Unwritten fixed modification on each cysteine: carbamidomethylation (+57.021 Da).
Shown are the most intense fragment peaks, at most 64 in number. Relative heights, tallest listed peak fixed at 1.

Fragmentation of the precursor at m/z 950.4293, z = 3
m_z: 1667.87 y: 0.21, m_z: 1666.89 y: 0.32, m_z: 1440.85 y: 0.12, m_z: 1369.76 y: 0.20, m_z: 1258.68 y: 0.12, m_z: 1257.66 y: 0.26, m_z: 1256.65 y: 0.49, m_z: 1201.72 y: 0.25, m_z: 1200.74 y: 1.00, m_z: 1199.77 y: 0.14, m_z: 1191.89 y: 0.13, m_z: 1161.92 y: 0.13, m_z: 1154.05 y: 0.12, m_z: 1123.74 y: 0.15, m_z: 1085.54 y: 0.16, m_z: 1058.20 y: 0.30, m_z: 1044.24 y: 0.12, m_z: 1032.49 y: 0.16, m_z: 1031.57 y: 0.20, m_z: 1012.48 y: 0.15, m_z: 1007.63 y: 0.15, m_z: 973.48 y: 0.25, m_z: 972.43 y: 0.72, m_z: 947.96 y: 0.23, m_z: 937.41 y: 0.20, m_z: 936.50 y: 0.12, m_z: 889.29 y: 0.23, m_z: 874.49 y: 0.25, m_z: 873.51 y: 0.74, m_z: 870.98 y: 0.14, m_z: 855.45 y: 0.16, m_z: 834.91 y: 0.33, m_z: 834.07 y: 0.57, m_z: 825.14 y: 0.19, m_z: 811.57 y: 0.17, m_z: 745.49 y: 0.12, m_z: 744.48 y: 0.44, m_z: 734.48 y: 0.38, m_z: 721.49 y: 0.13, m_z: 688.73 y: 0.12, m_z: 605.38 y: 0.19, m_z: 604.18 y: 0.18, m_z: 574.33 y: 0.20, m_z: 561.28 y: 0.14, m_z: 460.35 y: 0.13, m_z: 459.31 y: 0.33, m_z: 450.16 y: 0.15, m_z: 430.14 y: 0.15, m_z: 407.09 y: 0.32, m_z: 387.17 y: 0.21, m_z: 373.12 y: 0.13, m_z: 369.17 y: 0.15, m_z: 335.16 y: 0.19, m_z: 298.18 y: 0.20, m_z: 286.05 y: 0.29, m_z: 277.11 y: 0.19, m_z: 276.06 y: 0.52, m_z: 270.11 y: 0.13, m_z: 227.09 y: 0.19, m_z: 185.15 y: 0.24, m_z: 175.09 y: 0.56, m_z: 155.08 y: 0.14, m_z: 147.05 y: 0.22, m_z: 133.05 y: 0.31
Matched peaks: a1 (147.05), b1 or y1 (175.09), b2 (335.16), b3 (450.16), y3 (459.31), y3 isotope (460.35), y4 (574.33), b5 (604.18), y6 (744.48), y6 isotope (745.49), y15-H2O(2+) (825.14), y15(2+) (834.07), y7-H2O (855.45), y7 (873.51), y7 isotope (874.49), b8-H2O (889.29), y8 (972.43), y8 isotope (973.48), y18(2+) (1007.63), y19(2+) (1058.20), y9 (1085.54), y20(2+) (1123.74), y10 (1199.77), y22(2+) (1200.74), y11 (1256.65), y11 isotope (1257.66), y12 (1369.76), y13 (1440.85), y15 (1666.89), y15 isotope (1667.87)
Candidate sequences:
  (+43.01)-MCDPGMTAFEPEALGNLVEGLDFHR (confidence 85%)
PTMs: carbamylation on the N-terminus | Precursor mass error: +1.5 ppm | From protein: Calcium/calmodulin-dependent protein kinase type II subunit alpha (Camk2a, P11798) | Protein positions: 372-396 | Taxon: Mus musculus | Precursor neutral mass: 2848.266 Da | Residues whose order the peaks leave open: M1-C2, P4-G5, A8-E10, P11-E12, G20-L21, F23-R25

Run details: Species of origin: Mus musculus. Cleavage enzyme: trypsin. MS2 spectra: HCD, acquired on Orbitrap Fusion ETD. Expect fragment mass errors of up to 0.5 m/z.